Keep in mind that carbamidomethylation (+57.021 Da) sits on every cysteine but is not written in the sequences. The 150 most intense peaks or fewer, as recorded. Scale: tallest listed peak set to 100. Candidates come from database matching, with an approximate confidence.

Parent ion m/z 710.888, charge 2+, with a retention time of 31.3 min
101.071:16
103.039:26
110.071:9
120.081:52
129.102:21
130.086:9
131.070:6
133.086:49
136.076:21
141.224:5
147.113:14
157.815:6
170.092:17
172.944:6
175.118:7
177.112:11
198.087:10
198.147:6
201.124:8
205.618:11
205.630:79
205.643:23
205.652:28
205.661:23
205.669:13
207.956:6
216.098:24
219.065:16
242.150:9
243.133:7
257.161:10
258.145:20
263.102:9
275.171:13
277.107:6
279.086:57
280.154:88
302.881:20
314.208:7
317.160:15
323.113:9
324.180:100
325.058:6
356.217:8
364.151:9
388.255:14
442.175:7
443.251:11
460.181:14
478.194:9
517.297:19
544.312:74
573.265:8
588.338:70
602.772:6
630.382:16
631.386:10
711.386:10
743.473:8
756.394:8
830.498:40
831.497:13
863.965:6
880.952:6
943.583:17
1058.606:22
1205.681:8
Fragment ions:
ion	m/z
imm(F)	120.081
y7	830.498
b3	216.098
y9	1058.606
y1-H2O	129.102
y2-NH3	258.145
y4	517.297
y8	943.583
y5	630.382
imm(Q)	101.071
y1	147.113
y3	388.255
b5-H2O	460.181
y2	275.171
y7 isotope	831.497
int(SILE)	443.251
y2-H2O	257.161
y5 isotope	631.386
b3-H2O	198.087
y1-NH3	130.086
int(TFD)	364.151
b5	478.194
int(ILE)	356.217
b6-H2O	573.265
y10	1205.681
int(ISI)	314.208
Hits: {"GGTFDISILEIQK": "99%"}
Formula: C64H105N15O21 | Share of listed intensity explained: 32% | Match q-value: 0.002 | From protein: Stress-70 protein, mitochondrial (Hspa9, P38647) | Location: 247-259 | Protein's organism: Mus musculus | Observed mass: 1419.761 Da | Peptide ends: one end was not made by the enzyme | Order taken from the database: G1-T3, S7-I8

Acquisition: The origin of the sample is Mus musculus. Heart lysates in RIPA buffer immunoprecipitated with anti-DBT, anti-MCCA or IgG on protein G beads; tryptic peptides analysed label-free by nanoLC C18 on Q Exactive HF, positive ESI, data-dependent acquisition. Protein cleavage by trypsin. Fragmentation = HCD.